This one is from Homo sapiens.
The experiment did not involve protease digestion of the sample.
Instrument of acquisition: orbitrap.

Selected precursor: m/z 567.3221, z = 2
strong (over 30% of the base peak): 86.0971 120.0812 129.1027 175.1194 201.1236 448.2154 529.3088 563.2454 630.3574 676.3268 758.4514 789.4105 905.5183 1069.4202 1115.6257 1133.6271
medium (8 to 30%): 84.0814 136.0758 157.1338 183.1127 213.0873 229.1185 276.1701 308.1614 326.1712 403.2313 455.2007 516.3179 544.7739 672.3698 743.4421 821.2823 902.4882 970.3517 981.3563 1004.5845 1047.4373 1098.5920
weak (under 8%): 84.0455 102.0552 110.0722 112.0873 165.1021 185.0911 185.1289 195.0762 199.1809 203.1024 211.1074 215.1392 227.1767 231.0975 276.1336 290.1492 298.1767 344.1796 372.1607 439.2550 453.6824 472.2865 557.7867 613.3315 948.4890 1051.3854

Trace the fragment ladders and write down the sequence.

A neutral mass of 1132.630 Da follows from the precursor at m/z 567.3221 with charge 2+.

Reading from the C-terminal end, the y series starts at water plus a proton (19.018):
y1 175.1194: +156.1016 = R
y2 290.1492: +115.0298 = D
y3 403.2313: +113.0821 = L/I
y4 516.3179: +113.0866 = L/I
y5 630.3574: +114.0395 = N
y6 758.4514: +128.0940 = K
y7 905.5183: +147.0669 = F
y8 1004.5845: +99.0662 = V
From the last y ion to the whole peptide (MH+): 129.05 = E

The peptide EVFKNLIDR is the match, with a theoretical mass of 1132.624 Da. The ladders do not distinguish L from I.

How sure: secure
Interpreted peaks: 84.0455 -> Imm-E-18; 84.0814 -> Imm-K-17; 86.0971 -> Imm-L/I; 102.0552 -> a1; 112.0873 -> Imm-R-17; 120.0812 -> Imm-F; 175.1194 -> y1; 201.1236 -> a2; 211.1074 -> b2-18; 229.1185 -> b2; 290.1492 -> y2; 403.2313 -> y3; 516.3179 -> y4; 613.3315 -> y5-17; 630.3574 -> y5; 758.4514 -> y6; 905.5183 -> y7; 1004.5845 -> y8; 1133.6271 -> precursor